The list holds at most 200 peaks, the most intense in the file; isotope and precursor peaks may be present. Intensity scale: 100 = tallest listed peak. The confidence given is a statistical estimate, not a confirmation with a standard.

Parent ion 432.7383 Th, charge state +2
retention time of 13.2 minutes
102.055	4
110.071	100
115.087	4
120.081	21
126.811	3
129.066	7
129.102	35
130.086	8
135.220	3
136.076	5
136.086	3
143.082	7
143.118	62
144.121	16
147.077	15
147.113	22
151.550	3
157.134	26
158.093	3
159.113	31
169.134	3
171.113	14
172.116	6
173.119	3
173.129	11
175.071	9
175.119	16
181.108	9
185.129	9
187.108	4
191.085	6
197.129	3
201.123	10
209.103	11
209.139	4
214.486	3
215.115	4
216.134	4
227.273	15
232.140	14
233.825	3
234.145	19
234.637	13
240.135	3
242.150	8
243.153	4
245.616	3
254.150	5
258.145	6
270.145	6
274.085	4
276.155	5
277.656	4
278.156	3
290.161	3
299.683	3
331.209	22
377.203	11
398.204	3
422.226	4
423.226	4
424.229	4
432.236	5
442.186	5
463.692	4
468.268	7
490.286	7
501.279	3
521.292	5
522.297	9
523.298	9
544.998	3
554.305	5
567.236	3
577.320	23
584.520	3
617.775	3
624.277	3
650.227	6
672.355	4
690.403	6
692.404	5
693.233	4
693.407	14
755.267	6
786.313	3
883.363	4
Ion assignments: 129.102 = y_1-H2O | 577.320 = y_5 | 147.113 = y_1 | 147.077 = a_2 | 377.203 = y_3 | 175.071 = b_2 | 130.086 = y_1-NH3 | 490.286 = y_4 | 258.145 = y_2-H2O | 270.145 = b_3-H2O | 690.403 = y_6 | 276.155 = y_2 | 102.055 = immonium E
Top candidate: SSLSITEK (0.99)
Modified residues: none
Formula: C36H65N9O15
Calculated mass: 863.4600 Da
Mass error: +2.4 ppm
Explained intensity: 19%
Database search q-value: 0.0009
Precursor neutral mass: 863.462 Da
Cleavage: one end was not made by the enzyme

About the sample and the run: Proteins were cut into peptides with trypsin. How were the ions fragmented? By HCD.